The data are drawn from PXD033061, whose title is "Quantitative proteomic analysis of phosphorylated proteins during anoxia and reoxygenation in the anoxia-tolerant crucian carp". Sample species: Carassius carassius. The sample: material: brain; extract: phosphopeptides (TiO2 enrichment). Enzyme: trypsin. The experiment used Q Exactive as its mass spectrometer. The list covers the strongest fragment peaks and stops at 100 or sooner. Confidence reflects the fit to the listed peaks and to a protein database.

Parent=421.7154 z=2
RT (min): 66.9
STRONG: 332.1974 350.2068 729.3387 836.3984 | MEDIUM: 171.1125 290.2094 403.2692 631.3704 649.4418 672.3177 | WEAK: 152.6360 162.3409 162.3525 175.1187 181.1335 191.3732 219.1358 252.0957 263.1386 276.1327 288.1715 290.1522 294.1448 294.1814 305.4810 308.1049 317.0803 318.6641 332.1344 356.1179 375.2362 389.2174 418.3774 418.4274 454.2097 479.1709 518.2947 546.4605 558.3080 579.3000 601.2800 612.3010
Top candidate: LGAFC[+57.0215]FK
Match confidence: 0.99
Alternatives: none found
Mods: carbamidomethylation on C5; Precursor mass error: +0.7 ppm; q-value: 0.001; Neutral mass: 841.416 Da; Residues whose order the peaks leave open: F6-K7
Marked peaks:
294.1814 y2
454.2097 y3
601.2800 y4
672.3177 y5
729.3387 y6
171.1125 b2
389.2174 b4
276.1327 GAF internal